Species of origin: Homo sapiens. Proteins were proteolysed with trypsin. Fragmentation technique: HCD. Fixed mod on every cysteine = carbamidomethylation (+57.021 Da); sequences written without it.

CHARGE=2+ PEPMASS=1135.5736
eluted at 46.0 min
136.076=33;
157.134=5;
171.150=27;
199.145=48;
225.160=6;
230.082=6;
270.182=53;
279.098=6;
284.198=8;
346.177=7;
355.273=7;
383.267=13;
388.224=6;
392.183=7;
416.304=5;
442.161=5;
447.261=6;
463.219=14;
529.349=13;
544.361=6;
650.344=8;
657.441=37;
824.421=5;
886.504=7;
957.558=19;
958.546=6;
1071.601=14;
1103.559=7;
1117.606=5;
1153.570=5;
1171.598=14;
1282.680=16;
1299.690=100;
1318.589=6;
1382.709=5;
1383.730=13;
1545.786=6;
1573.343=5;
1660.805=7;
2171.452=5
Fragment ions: 1299.69 is y11, 270.18 is b3, 199.15 is b2, 657.44 is y5, 136.08 is Imm-Y, 171.15 is a2, 957.56 is y8, 1282.68 is y11-NH3, 1071.60 is y9, 463.22 is int. ALYD, 383.27 is b4, 650.34 is y11²⁺, 284.20 is int. VAL, 355.27 is a4, 392.18 is int. LYD, 886.50 is y7, 544.36 is y4, 1545.79 is y13-CH4SO, 447.26 is int. VALY, 279.10 is int. YD, 416.30 is y3, 824.42 is b7, 442.16 is int. YDY
Top hit: VVALYDYM(ox)PMNANDLQLRK [0.99]
PTMs: oxidation on M8
Elemental formula: C100H160N26O30S2
Bonds covered: 11 of 18
Protein match: Tyrosine-protein kinase BTK (BTK, Q06187)
Stretches of unproven order: Y5-Y7, P9-M10, N13-D14, L17-K19